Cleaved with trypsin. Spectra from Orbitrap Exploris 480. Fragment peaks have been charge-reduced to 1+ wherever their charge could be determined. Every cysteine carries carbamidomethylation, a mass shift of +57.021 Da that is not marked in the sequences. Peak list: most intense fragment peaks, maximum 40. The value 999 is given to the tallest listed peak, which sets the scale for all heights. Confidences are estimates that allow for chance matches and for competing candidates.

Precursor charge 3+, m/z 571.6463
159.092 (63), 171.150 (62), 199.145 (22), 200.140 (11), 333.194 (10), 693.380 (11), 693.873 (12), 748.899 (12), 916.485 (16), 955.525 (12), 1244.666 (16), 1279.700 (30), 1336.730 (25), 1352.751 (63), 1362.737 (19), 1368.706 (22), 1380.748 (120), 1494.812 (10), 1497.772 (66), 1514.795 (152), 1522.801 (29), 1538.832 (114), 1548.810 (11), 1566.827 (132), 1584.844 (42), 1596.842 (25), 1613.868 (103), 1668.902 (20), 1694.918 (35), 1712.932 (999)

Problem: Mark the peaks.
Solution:
333.194 y2
693.380 y11^2
1514.795 y12
1613.868 y13
199.145 b2
955.525 b8
1279.700 b11
1380.748 b12
1566.827 b13
1497.772 y12-NH3
748.899 y12-H2O^2
1596.842 y13-NH3
1362.737 b12-H2O
1548.810 b13-H2O
171.150 a2
1352.751 a12
1538.832 a13
1712.932 precursor
159.092 imm W

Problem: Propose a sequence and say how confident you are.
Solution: VVEMSRPRPLNTWK
Confidence in the match: 99%